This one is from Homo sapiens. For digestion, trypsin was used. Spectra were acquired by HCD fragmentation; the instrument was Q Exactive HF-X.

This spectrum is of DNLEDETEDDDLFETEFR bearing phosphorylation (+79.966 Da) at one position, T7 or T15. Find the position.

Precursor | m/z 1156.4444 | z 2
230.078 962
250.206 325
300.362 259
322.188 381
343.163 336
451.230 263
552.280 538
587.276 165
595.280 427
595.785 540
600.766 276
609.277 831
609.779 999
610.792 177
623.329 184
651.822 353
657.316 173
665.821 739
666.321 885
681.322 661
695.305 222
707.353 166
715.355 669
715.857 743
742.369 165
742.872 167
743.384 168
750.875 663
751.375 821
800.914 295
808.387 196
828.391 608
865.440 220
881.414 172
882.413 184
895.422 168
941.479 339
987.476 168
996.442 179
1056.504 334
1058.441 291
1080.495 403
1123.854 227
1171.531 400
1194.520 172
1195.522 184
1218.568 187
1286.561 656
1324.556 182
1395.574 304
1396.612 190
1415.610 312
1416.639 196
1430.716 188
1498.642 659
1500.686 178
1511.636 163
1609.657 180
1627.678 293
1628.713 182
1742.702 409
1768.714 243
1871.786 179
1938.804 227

T7 is the modified position, so the peptide reads DNLEDET(ph)EDDDLFETEFR. T7 fits y5 at 681.322, y6 at 828.391 and y10 at 1286.561; the alternative, T15, fails to.

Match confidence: 0.99
Ion assignments:
b2: 230.08
y5: 681.32
y12-H3PO4: 1498.64
y10: 1286.56
y6: 828.39
y4: 552.28
y14-H3PO4: 1742.70
y9: 1171.53
y2: 322.19
y7: 941.48
b3: 343.16
y8: 1056.50
y11: 1415.61
y13-H3PO4: 1627.68
y3: 451.23